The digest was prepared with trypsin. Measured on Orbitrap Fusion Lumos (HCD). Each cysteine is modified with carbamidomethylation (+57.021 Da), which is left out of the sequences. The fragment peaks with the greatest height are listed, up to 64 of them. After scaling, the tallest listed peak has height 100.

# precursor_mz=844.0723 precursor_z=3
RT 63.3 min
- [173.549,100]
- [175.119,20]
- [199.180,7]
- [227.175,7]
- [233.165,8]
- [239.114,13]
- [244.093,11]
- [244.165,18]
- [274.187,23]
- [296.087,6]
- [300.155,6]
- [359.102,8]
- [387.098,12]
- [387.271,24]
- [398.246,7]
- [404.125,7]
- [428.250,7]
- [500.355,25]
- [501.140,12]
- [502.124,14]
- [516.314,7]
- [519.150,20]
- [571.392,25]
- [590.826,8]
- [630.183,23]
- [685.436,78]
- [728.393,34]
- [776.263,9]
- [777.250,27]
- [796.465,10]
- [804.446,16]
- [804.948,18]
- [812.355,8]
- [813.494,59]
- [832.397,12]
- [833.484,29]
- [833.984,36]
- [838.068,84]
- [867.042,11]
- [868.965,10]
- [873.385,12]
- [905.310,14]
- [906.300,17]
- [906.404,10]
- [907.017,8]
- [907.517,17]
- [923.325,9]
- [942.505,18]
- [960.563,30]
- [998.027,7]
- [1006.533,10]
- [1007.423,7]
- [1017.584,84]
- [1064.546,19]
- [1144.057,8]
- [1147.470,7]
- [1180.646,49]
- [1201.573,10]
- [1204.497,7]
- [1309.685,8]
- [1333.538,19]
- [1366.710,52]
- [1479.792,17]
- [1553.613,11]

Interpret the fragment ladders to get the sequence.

The precursor ion (m/z 844.0723, charge 3+) has a neutral mass of 2529.195 Da.

Take water plus a proton (19.018) as the start and read the y series from the C-terminus:
y1 175.119: +156.101 = R
y2 274.187: +99.068 = V
y3 387.271: +113.084 = L/I
y4 500.355: +113.084 = L/I
y5 571.392: +71.037 = A
y6 685.436: +114.044 = N
y7 813.494: +128.058 = Q
y8 960.563: +147.069 = F
y9 1017.584: +57.021 = G
y10 1180.646: +163.062 = Y
y11 1309.685: +129.039 = E
y12 1366.710: +57.025 = G
y13 1479.792: +113.082 = L/I
Remaining mass between the last y ion and MH+: 1050.41 = a gap of unknown composition

b series (read from the N-terminus; start 1.007, a proton):
b2 244.093: +243.086 = a gap (could be D + Q, or E + N, or G + W, in either order)
b3 404.125: +160.032 = C(+57.02)
b4 519.150: +115.025 = D
b(n) 923.325: +404.175 = a gap of unknown composition

The complement of y 1479.792 lies 128.09 from b 923.325: K

These singly charged ions give only part of the sequence: (243.086 Da)CD(404.175 Da)KLGEYGFQNALLVR. Mass does not tell L from I, so L stands for either.

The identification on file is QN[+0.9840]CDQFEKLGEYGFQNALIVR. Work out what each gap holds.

243.086: QN[+0.9840], 243.086 by calculation
404.175: QFE, 404.170 by calculation
Calculated mass 2529.196 Da; observed 2529.195 Da.

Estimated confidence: 99%
What each peak is:
| m/z | ion |
|---|---|
| 175.119 | y1 |
| 274.187 | y2 |
| 387.271 | y3 |
| 500.355 | y4 |
| 571.392 | y5 |
| 685.436 | y6 |
| 813.494 | y7 |
| 960.563 | y8 |
| 1017.584 | y9 |
| 1180.646 | y10 |
| 590.826 | y10^2+ |
| 1309.685 | y11 |
| 1366.710 | y12 |
| 1479.792 | y13 |
| 804.446 | y14^2+ |
| 868.965 | y15^2+ |
| 942.505 | y16^2+ |
| 1006.533 | y17^2+ |
| 1144.057 | y19^2+ |
| 1201.573 | y20^2+ |
| 244.093 | b2 |
| 404.125 | b3 |
| 519.150 | b4 |
| 923.325 | b7 |
| 796.465 | y7-NH3 |
| 998.027 | y17-NH3^2+ |
| 387.098 | b3-NH3 |
| 501.140 | b4-H2O |
| 502.124 | b4-NH3 |
| 630.183 | b5-NH3 |
| 776.263 | b6-H2O |
| 777.250 | b6-NH3 |
| 905.310 | b7-H2O |
| 906.300 | b7-NH3 |
| 1147.470 | b9-NH3 |
| 1204.497 | b10-NH3 |
| 1333.538 | b11-NH3 |
| 1553.613 | b13-NH3 |
| 1007.423 | b17-NH3^2+ |
| 838.068 | p-H2O^3+ |
| 199.180 | internal LI-CO |
| 227.175 | internal LI |
| 300.155 | internal LGE |
| 428.250 | internal EKLG |
| 804.948 | y14^2+ isotope |